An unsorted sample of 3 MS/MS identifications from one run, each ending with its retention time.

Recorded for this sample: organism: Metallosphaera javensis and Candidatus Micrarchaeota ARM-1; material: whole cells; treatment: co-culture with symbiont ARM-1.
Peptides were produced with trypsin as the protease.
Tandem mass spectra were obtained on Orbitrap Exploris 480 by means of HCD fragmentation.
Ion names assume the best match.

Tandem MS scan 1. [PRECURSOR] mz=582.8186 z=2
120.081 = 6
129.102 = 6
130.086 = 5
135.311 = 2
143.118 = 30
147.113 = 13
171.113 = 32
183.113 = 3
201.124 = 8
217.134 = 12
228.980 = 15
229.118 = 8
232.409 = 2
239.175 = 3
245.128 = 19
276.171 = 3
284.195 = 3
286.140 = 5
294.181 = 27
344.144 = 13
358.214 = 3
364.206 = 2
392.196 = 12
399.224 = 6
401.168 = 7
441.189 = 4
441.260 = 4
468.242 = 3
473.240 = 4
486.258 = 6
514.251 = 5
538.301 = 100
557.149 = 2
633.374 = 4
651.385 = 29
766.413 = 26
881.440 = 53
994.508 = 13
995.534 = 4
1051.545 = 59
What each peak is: 120.081 [Imm-F], 129.102 [y1-H2O+], 130.086 [y1-NH3+], 143.118 [a2+], 147.113 [y1+], 171.113 [b2+], 201.124 [internal-LN(+0.98)-CO], 217.134 [internal-PF-CO], 229.118 [internal-LN(+0.98)], 245.128 [internal-PF], 276.171 [y2-H2O+], 284.195 [b3+], 286.140 [internal-GLN(+0.98)], 294.181 [y2+], 344.144 [internal-LN(+0.98)D], 358.214 [internal-LPF], 392.196 [internal-PFF], 399.224 [b4+], 401.168 [internal-GLN(+0.98)D], 473.240 [internal-DLPF], 486.258 [a5+], 514.251 [b5+], 538.301 [y4+], 651.385 [y5+], 766.413 [y6+], 881.440 [y7+], 1051.545 [y9+]
Putative peptide: LGLN(+0.98)DLPFFK
P(correct): 0.99
RT (min): 75.9

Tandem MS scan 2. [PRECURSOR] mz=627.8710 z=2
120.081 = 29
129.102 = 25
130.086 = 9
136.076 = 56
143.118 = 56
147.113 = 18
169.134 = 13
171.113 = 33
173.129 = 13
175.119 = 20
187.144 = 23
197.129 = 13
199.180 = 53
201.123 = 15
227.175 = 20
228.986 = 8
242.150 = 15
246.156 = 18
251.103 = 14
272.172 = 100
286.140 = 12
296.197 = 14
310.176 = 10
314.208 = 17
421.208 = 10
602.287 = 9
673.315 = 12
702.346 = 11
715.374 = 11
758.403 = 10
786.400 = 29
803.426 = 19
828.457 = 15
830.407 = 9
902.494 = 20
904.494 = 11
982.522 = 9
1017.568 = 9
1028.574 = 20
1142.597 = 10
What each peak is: 129.102 [y1-H2O+], 130.086 [y1-NH3+], 136.076 [Imm-Y], 147.113 [y1+], 199.180 [a2+], 227.175 [b2+], 296.197 [b3-H2O+], 310.176 [y2+], 314.208 [b3+], 421.208 [y3-H2O+], 602.287 [y4+], 715.374 [y5+], 828.457 [y6+], 1028.574 [y8+]
Putative peptide: LLSIILYQ(+0.98)YK
P(correct): 0.95
RT (min): 65.5

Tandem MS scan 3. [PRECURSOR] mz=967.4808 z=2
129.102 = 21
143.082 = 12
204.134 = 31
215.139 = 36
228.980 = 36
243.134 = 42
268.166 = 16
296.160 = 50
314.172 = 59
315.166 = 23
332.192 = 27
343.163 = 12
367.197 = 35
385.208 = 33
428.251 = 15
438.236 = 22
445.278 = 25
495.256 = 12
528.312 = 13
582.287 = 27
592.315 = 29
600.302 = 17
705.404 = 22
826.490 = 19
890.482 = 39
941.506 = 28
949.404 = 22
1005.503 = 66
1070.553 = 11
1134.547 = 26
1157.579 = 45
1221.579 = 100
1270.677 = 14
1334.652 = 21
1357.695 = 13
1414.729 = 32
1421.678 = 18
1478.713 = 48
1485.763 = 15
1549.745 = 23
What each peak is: 129.102 [y1-H2O+], 143.082 [internal-AA], 204.134 [y2+], 215.139 [a2+], 243.134 [b2+], 296.160 [b3-H2O+], 314.172 [b3+], 315.166 [y3-NH3+], 332.192 [y3+], 367.197 [b4-H2O+], 385.208 [b4+], 428.251 [y4-NH3+], 438.236 [b5-H2O+], 445.278 [y4+], 495.256 [b6-H2O+], 528.312 [y5-CH4SO+], 582.287 [b7-H2O+], 592.315 [y5+], 600.302 [b7+], 705.404 [y6+], 890.482 [y8+], 941.506 [y9-CH4SO+], 1005.503 [y9+], 1070.553 [y10-CH4SO+], 1134.547 [y10+], 1157.579 [y11-CH4SO+], 1221.579 [y11+], 1334.652 [y12+], 1357.695 [y13-CH4SO+], 1421.678 [y13+], 1478.713 [y14+], 1485.763 [y15-CH4SO+], 1549.745 [y15+]
Putative peptide: ELAAAGSISEN(+0.98)GQLM(+15.99)IQGK
P(correct): 0.99
RT (min): 46.9